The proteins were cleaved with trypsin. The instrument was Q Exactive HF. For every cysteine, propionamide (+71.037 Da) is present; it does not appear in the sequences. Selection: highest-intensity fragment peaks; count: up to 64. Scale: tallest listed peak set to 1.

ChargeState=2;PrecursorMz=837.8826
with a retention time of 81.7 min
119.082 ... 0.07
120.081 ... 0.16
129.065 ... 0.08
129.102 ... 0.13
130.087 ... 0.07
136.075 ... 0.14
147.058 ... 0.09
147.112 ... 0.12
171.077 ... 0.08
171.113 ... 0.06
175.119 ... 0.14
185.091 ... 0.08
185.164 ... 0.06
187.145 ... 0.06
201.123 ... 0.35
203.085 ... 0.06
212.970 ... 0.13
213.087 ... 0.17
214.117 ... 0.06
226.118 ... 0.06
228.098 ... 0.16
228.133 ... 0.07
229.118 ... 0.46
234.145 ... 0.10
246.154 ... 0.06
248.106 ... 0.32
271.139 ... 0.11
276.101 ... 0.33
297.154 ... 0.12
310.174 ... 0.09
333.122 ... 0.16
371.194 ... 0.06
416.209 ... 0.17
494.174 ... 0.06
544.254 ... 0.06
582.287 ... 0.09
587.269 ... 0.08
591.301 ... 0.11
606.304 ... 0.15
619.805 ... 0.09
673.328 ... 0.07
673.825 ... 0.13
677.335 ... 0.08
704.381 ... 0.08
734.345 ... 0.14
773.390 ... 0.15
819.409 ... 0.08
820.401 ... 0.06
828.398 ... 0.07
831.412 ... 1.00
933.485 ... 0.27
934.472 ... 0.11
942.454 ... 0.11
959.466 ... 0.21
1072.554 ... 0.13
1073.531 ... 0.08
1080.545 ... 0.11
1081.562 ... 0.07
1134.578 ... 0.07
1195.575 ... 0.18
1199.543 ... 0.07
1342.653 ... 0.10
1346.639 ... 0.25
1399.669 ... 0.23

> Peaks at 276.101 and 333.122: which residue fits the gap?
The gap equals 57.021 and corresponds to glycine (G), which has a residue mass of 57.021.

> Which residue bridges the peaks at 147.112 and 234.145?
A residue mass of 87.032, that of serine (S), matches the observed gap of 87.033.

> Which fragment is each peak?
120.081  F immonium
129.102  y1-18
130.087  y1-17
147.112  y1
234.145  y2
248.106  a2
276.101  b2
333.122  b3
371.194  int GAIE
591.301  y5
704.381  y6
933.485  y9
1080.545  y10
1195.575  y11
1342.653  y12
1399.669  y13

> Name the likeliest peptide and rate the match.
TCGFDFTGAIEDISK
How sure: 0.90
Probable co-eluting peptide: LSPAQLGDICVGNVLQPGAGATMAR/3 at m/z 837.44, with y1 175.119, b2 201.123, y2 246.154, y6 606.304, y7 677.335, y9 831.412, y10 959.466, y11 1072.554